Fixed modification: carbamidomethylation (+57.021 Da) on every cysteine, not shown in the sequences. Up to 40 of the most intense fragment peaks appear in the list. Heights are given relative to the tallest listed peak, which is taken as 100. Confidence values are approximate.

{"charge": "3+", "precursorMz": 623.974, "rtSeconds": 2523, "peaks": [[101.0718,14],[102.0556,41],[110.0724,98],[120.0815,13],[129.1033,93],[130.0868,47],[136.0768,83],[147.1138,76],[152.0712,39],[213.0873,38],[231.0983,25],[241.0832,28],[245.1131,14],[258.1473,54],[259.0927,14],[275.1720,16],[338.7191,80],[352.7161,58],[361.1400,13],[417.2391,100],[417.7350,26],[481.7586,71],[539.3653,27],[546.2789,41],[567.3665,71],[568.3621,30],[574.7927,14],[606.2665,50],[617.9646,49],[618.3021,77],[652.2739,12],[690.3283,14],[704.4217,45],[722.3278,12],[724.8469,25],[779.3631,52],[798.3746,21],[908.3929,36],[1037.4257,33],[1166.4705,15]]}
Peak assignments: 147.1138 y_1, 275.1720 y_2, 722.3278 y_7, 779.3631 y_8, 908.3929 y_9, 1037.4257 y_10, 1166.4705 y_11, 652.2739 y_12^2+, 567.3665 b_5, 704.4217 b_6, 352.7161 b_6^2+, 417.2391 b_7^2+, 481.7586 b_8^2+, 546.2789 b_9^2+, 574.7927 b_10^2+, 618.3021 b_11^2+, 690.3283 b_13^2+, 798.3746 b_15^2+, 129.1033 y_1-H2O, 130.0868 y_1-NH3, 258.1473 y_2-NH3, 724.8469 b_14-H2O^2+, 539.3653 a_5, 617.9646 precursor-H2O^3+, 231.0983 EE-CO internal, 241.0832 EE-H2O internal, 259.0927 EE internal, 101.0718 imm. Q, 102.0556 imm. E, 110.0724 imm. H
Putative peptide: PRLSLHEEEGSSGSEQK
Confidence: near certain
Modifications: none
Chemical formula: C76H124N24O31
Theoretical neutral mass: 1868.8864 Da
Protein match: Ankyrin-3 (ANK3, Q12955)
Position in protein: 4339-4355
Order not shown by the fragments: P1-L5, S12-G13, S14-E15

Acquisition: This sample is of Homo sapiens origin. Proteolysis: trypsin. Note that fragmentation was by HCD.